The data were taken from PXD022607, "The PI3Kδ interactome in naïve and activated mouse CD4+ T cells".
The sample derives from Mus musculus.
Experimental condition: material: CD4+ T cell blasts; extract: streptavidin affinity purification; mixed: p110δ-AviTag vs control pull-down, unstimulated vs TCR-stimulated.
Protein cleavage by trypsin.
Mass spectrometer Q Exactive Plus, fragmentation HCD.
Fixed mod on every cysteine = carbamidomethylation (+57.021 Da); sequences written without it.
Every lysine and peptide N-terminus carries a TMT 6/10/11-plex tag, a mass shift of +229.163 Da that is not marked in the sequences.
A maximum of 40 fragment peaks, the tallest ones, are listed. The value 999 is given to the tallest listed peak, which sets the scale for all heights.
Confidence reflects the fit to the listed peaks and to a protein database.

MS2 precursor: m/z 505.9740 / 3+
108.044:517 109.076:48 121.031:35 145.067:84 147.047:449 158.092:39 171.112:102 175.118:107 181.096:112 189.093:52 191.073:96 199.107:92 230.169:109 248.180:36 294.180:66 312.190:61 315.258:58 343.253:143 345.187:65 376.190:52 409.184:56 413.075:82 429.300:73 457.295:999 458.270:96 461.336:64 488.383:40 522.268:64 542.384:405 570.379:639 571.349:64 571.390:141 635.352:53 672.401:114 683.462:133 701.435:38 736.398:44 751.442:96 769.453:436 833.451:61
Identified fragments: 175.118 -> y1 +R; 409.184 -> y3 +SM(ox); 522.268 -> y4 +I; 635.352 -> y5 +L; 736.398 -> y6 +T; 833.451 -> y7 +P; 343.253 -> b1 +L; 457.295 -> b2 +N; 570.379 -> b3 +I; 683.462 -> b4 +L; 158.092 -> y1-NH3; 345.187 -> y3-CH4SO; 458.270 -> y4-CH4SO; 672.401 -> y6-CH4SO; 769.453 -> y7-CH4SO; 315.258 -> a1; 429.300 -> a2; 542.384 -> a3; 171.112 -> int. PT-CO; 181.096 -> int. PT-H2O; 199.107 -> int. PT; 294.180 -> int. LPT-H2O; 312.190 -> int. LPT; 230.169 -> cleaved tag
Match: LNILPTLISM(ox)R [confident]
Modified residues: oxidation on M10
Formula: C65[13C]4H123N16[15N]O18S
Calculated monoisotopic mass: 1514.9057 Da
Precursor mass error: -3.7 ppm
Intensity explained: 69%
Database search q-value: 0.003
Protein match: Dedicator of cytokinesis protein 8 (Dock8, Q8C147)
Residues: 1084-1094
Neutral mass: 1514.900 Da